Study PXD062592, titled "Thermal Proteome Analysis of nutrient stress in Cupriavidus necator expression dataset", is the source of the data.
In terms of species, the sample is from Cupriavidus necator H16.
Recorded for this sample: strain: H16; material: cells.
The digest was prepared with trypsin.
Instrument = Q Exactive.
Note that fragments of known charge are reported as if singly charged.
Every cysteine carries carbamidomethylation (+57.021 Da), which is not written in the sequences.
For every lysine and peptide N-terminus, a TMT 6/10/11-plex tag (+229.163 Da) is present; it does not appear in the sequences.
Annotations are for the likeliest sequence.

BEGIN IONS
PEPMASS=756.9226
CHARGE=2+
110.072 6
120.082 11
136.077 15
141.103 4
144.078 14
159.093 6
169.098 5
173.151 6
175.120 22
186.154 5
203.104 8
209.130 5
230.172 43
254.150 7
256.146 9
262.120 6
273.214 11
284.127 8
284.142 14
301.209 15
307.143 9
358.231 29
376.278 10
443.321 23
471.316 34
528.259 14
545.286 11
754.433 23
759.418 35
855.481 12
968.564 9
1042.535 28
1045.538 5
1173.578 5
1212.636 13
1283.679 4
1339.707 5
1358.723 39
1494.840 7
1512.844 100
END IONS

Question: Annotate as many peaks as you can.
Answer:
141.103  internal PA-CO
159.093  imm. W
169.098  internal PA
175.120  y1
230.172  intact tag
256.146  internal PW-CO
273.214  a1
284.127  internal PAD
284.142  internal PW
301.209  b1
358.231  b2
443.321  a3
471.316  b3
528.259  y4-NH3
545.286  y4
754.433  b6
759.418  y6
855.481  b7
968.564  b8
1042.535  y9
1212.636  y11
1512.844  prec

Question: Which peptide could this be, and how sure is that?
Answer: AGLPADTLPWSR (very strong)

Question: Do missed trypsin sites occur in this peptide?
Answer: No, none.

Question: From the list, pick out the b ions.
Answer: b1, b2, b3, b6, b7 and b8.

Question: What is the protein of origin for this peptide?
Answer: Class I SAM-dependent methyltransferase (H16_A2803, Q0K7Y9), residues 390 to 401.

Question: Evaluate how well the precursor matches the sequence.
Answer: Using the theoretical m/z of 756.9222, one obtains an error of +0.5 ppm.